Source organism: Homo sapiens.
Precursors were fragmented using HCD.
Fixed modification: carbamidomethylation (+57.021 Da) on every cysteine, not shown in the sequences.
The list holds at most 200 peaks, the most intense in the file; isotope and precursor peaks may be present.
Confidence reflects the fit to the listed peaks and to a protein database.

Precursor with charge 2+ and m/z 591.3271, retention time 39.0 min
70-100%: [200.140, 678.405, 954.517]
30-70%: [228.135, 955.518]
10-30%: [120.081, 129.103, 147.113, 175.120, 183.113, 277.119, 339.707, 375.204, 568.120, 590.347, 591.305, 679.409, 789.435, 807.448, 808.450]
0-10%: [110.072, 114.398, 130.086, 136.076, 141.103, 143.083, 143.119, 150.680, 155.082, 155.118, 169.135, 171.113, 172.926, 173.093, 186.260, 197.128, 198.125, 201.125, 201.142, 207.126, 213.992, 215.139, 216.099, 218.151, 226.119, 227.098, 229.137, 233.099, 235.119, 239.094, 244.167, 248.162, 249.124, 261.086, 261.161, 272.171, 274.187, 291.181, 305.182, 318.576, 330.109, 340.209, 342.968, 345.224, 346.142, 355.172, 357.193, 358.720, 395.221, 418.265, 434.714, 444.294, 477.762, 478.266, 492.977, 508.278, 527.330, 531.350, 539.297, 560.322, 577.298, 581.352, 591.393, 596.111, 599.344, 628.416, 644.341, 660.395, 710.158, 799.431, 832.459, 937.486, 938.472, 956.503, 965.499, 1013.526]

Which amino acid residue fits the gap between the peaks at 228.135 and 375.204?
Here the gap is 147.069, a match for phenylalanine (F) with its residue mass of 147.068.

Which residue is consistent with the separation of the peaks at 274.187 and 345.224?
The spacing of 71.037 matches alanine (A), whose residue mass is 71.037.

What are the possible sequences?
NIFEPHVAVR
Est. probability: 99%
Alternative assignments: n/a

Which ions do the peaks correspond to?
- 175.12: y1
- 274.19: y2
- 345.22: y3
- 444.29: y4
- 581.35: y5
- 291.18: y5 2+
- 678.41: y6
- 339.71: y6 2+
- 807.45: y7
- 954.52: y8
- 477.76: y8 2+
- 228.14: b2
- 375.20: b3
- 789.44: y7-H2O
- 395.22: y7-H2O 2+
- 937.49: y8-NH3
- 357.19: b3-H2O
- 200.14: a2
- 143.12: int VA-CO
- 171.11: int VA
- 207.13: int PH-CO
- 235.12: int PH
- 249.12: int FE-CO
- 261.16: int IF
- 277.12: int FE
- 110.07: imm H
- 120.08: imm F
- 201.14: a2 M+1
- 229.14: b2 M+1
- 340.21: y6 2+ M+1
- 478.27: y8 2+ M+1
- 679.41: y6 M+1
- 808.45: y7 M+1
- 955.52: y8 M+1

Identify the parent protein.
Small ribosomal subunit protein uS2m (MRPS2, Q9Y399), residues 201 to 210.

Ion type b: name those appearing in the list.
b2 and b3.